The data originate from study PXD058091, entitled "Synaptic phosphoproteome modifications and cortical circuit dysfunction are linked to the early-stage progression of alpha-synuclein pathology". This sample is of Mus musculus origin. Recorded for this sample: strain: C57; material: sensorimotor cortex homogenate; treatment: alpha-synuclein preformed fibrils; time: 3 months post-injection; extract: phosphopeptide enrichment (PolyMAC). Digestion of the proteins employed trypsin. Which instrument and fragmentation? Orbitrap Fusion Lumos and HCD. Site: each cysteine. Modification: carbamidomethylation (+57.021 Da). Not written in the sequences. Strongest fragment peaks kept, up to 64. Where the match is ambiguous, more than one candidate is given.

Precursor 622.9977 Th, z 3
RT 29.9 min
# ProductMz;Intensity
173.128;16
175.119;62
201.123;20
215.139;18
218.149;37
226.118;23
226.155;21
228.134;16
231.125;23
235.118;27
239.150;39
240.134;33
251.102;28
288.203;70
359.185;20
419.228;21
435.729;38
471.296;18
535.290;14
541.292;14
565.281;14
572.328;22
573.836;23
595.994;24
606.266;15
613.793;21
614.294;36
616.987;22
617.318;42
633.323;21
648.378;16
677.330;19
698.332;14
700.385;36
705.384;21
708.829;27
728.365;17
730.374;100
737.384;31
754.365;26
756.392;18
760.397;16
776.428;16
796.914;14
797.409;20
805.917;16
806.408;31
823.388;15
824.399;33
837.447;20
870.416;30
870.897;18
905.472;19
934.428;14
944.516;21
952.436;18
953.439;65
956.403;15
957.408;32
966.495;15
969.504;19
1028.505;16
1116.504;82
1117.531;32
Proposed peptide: QKHPDKDLEQLM[Oxidation]GIAK [90%]
Calculated monoisotopic mass: 1865.9669 Da
Mass error: +2.3 ppm
Backbone bonds with an ion: 7 of 15
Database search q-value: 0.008
Fragment ions: 201.12 y2-NH3, 218.15 y2, 239.15 b2-H2O, 240.13 b2-NH3, 359.19 b6-NH3++, 535.29 y5, 616.99 parent-H2O+++, 617.32 parent-NH3+++, 648.38 y6, 698.33 int PDKDLE, 705.38 y13-CH4SO++, 728.37 y13-H2O++, 737.38 y13++, 776.43 y7, 796.91 y14-H2O++, 797.41 y14-NH3++, 805.92 y14++, 905.47 y8